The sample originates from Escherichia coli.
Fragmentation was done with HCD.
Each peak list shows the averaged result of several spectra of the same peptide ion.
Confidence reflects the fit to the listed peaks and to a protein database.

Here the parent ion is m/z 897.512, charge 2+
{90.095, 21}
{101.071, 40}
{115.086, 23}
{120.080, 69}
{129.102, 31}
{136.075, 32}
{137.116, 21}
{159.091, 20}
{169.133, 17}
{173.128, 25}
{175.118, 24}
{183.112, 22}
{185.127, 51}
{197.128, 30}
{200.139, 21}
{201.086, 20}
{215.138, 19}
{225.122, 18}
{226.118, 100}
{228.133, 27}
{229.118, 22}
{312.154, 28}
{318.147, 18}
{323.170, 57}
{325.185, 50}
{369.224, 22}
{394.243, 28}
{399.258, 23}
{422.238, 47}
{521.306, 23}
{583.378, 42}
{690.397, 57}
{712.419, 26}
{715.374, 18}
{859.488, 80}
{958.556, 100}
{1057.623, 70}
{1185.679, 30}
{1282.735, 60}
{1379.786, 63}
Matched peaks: 225.122 [b2-NH3] | 312.154 [b3-NH3] | 521.306 [b5-H2O] | 101.071 [a1] | 120.080 [Imm-F]
Match: QLSLPPQVVFEAILTR(-nh3) (60%); or ALSVLGARIHAAEMAKR (15%)